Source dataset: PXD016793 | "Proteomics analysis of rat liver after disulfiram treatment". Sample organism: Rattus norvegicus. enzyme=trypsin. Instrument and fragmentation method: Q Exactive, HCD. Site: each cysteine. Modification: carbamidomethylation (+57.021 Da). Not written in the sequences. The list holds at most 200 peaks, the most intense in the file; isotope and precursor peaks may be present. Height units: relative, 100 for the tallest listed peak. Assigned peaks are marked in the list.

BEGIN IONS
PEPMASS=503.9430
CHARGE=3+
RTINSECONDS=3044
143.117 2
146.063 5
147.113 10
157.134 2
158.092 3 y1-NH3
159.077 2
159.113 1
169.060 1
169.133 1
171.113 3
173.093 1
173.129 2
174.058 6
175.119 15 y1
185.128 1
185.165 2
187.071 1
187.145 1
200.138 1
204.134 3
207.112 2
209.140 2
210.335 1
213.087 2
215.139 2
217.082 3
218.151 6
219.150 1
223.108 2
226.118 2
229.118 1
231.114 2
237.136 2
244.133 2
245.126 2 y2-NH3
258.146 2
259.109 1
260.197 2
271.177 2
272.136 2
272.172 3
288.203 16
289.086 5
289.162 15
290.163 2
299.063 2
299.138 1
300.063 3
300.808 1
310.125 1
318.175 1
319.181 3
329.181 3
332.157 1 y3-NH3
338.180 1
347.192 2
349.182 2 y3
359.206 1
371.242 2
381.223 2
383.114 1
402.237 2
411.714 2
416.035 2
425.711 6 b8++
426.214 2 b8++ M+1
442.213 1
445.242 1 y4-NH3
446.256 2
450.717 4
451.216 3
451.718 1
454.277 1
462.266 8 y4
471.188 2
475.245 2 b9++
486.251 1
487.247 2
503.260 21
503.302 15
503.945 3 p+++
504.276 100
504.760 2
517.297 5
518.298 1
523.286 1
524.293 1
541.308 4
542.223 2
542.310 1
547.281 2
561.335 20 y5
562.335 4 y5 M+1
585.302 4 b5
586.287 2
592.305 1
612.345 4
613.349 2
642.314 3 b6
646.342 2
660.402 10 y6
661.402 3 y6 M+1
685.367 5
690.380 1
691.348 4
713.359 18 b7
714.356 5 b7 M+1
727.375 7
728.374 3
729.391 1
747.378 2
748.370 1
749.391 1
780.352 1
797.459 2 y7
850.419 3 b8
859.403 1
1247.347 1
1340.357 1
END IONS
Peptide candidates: {"RLAEDGAHVVISSR": "very high"}
Calculated mass: 1508.8059 Da; Mass error: +0.8 ppm; Matched intensity: 24%; Cleavages seen: 8 of 13; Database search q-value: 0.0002; Source protein: Dehydrogenase/reductase SDR family member 4 (Dhrs4, Q8VID1); Species: Rattus norvegicus; Residues whose order the peaks leave open: R1-D5